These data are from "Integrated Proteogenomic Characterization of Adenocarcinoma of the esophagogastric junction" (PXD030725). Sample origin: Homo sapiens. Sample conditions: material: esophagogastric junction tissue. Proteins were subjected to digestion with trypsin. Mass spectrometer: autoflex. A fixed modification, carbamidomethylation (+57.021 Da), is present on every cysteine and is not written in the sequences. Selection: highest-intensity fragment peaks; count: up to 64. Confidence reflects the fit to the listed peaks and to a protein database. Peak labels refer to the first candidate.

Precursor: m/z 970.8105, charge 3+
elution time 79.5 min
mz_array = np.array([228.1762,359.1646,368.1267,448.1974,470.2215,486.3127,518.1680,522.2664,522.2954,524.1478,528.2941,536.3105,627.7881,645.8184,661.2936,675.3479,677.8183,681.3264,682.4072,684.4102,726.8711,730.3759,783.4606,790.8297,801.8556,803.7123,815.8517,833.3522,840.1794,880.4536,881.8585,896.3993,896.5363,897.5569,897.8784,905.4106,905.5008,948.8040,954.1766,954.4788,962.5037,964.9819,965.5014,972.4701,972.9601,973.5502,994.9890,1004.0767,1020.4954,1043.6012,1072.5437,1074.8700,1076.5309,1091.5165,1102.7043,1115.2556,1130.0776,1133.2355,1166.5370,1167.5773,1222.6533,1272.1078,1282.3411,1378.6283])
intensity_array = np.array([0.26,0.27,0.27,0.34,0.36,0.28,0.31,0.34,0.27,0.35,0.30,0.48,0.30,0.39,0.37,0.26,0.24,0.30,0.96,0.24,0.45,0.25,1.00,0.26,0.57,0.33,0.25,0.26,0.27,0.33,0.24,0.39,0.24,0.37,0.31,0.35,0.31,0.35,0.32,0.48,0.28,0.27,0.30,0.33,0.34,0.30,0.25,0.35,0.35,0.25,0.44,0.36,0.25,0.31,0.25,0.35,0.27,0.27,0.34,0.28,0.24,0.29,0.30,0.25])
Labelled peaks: 682.4072 [y6], 783.4606 [y7 +T], 896.5363 [y8 +L], 1043.6012 [y9 +M(ox)], 522.2954 [y9++], 448.1974 [b7++], 681.3264 [b11-NH3++]
Ranking:
1) (pyro)-QHFIQEEQILEIDCTM(ox)LTPEPVLK [tentative, 60%]
2) something else [tentative, 40%]
Neutral mass: 2909.410 Da